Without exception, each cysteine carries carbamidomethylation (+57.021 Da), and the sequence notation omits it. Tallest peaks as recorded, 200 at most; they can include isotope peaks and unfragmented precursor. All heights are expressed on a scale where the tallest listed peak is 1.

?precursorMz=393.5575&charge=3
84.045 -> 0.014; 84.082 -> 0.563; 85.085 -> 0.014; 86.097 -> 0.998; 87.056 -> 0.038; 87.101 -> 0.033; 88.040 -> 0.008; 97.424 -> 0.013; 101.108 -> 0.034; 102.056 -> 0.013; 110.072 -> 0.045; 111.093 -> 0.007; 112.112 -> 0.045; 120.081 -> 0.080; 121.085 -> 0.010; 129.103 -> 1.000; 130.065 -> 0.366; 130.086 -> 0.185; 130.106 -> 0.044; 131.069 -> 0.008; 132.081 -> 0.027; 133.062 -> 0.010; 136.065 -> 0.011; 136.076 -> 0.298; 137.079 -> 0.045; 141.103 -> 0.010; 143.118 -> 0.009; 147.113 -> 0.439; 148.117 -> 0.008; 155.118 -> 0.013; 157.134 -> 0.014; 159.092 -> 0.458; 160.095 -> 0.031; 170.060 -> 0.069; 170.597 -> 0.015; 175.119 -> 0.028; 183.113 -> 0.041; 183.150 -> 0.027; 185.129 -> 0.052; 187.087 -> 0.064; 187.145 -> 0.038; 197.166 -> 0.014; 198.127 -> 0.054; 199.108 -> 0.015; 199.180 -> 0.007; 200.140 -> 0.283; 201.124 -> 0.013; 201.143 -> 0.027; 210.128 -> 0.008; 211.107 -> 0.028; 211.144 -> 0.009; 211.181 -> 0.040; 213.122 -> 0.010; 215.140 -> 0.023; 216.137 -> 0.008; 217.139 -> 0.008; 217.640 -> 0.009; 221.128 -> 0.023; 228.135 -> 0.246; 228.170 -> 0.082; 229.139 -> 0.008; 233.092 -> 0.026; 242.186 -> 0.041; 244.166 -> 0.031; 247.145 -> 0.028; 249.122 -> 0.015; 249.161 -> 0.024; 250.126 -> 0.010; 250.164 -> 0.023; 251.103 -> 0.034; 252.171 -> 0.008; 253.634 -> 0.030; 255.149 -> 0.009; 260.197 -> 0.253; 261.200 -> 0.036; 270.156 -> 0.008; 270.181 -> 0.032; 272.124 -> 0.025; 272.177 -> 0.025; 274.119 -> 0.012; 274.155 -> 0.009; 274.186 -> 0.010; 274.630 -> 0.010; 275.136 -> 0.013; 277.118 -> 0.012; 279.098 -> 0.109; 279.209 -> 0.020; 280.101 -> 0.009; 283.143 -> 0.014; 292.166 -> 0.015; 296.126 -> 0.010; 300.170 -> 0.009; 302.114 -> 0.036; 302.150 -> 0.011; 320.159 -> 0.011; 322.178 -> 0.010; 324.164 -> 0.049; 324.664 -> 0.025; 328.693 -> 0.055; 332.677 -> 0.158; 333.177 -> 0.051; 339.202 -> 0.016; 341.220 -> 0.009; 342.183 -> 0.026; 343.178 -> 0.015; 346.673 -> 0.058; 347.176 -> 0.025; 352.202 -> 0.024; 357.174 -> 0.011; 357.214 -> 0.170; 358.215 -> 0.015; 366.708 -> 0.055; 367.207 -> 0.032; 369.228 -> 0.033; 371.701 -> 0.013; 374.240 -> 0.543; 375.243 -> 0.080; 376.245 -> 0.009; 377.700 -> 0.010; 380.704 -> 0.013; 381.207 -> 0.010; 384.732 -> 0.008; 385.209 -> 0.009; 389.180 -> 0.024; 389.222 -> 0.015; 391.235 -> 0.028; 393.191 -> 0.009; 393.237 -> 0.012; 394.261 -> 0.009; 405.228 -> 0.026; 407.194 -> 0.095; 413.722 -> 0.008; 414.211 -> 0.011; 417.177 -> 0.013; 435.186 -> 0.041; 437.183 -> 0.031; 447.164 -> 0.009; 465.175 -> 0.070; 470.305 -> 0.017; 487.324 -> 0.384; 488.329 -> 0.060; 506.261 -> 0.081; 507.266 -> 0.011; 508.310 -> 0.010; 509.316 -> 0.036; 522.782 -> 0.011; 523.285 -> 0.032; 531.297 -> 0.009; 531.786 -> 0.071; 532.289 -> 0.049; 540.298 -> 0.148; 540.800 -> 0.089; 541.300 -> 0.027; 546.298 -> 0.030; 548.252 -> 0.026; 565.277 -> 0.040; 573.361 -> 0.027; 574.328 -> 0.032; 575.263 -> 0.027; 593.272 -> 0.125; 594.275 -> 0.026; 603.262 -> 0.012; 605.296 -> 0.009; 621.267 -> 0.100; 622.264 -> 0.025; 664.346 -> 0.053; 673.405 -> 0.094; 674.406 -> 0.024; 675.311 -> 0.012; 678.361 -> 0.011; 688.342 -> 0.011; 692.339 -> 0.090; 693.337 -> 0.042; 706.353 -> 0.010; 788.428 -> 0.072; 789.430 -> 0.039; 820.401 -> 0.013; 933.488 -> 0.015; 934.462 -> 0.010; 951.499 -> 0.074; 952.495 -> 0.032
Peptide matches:
- VKYDWLNLK, 0.99
Modified residues: none | Elemental formula: C57H87N13O14 | Theoretical neutral mass: 1177.6495 Da | Error: +1.0 ppm | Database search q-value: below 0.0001 | Protein: Carboxy terminal-processing peptidase (GPY51_20545, A0A6L9JP89) | Residues: 174-182 | Order taken from the database: none
Labelled peaks:
imm(K-NH3) 84.082
imm(K-NH3) isotope 85.085
imm(L/I) 86.097
imm(N) 87.056
imm(L/I) isotope 87.101
imm(D) 88.040
imm(K) 101.108
y1-H2O 129.103
y1-NH3 130.086
y1-H2O isotope 130.106
imm(Y) 136.076
imm(Y) isotope 137.079
y1 147.113
y1 isotope 148.117
imm(W) 159.092
imm(W) isotope 160.095
internal LN-CO 200.140
internal LN-CO isotope 201.143
b2-NH3 211.144
internal LN 228.135
b2 228.170
internal LN isotope 229.139
y2-H2O 242.186
y4²⁺ 244.166
internal YD-CO 251.103
b4²⁺ 253.634
y2 260.197
y2 isotope 261.200
internal WL-CO 272.177
internal DW-CO 274.119
internal YD 279.098
internal YD isotope 280.101
internal KY 292.166
internal WL 300.170
internal DW 302.114
y5-NH3²⁺ 328.693
internal LNL 341.220
b5²⁺ 346.673
b5²⁺ isotope 347.176
y3-NH3 357.214
y3-NH3 isotope 358.215
y3 374.240
y3 isotope 375.243
y3 2nd isotope 376.245
b3 391.235
internal KYD 407.194
internal WLN 414.211
internal YDW 465.175
y4 487.324
y4 isotope 488.329
b4 506.261
b4 isotope 507.266
y8-H2O²⁺ 531.297
y8-NH3²⁺ 531.786
y8-NH3²⁺ isotope 532.289
y8²⁺ 540.298
y8²⁺ isotope 540.800
y8²⁺ 2nd isotope 541.300
internal KYDW 593.272
internal KYDW isotope 594.275
a5 664.346
y5 673.405
y5 isotope 674.406
b5-NH3 675.311
b5 692.339
b5 isotope 693.337
y6 788.428
y6 isotope 789.430
y7-H2O 933.488
y7-NH3 934.462
y7 951.499
y7 isotope 952.495

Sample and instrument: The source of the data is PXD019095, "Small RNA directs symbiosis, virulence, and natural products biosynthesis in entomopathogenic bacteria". The sample material stems from Photorhabdus laumondii. Cell pellets lysed in deoxycholate buffer, reduced with TCEP, alkylated with chloroacetamide, trypsin digested, desalted on C18 spin columns; nanoLC C18 30 min gradient on Q Exactive Plus, label-free quantification. The proteins had been digested by trypsin.